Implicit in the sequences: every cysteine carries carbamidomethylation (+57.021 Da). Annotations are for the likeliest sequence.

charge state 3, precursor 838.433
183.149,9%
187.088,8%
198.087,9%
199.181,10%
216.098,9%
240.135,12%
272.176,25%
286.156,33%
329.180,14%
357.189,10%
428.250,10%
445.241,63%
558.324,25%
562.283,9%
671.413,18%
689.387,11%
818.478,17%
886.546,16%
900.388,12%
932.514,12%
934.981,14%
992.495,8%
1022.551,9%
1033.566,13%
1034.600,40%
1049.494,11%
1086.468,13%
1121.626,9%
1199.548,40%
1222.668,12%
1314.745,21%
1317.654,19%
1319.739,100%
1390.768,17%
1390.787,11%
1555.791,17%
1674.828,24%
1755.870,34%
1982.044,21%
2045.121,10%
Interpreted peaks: a2 = 272.176; internal-LTN = 329.180; y5 = 445.241; y6 = 558.324; y7 = 671.413; y8 = 818.478; y9 = 932.514; y10 = 1033.566; b8 = 1086.468; b9 = 1199.548; y13 = 1314.745
Potential peptides:
* WIDEYHNQLPALTNFILPSGGK (confidence 90%)
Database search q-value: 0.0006
From protein: Corrinoid adenosyltransferase MMAB (NEMVEDRAFT_v1g86221, A7RLY1)
Species: Nematostella vectensis

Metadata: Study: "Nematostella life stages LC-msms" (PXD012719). Sample source (organism): Nematostella vectensis. Proteolysis was carried out with trypsin. What were the spectra measured on? Q Exactive. Multiply charged fragments may be listed at their singly charged m/z, since the data were charge-deconvoluted.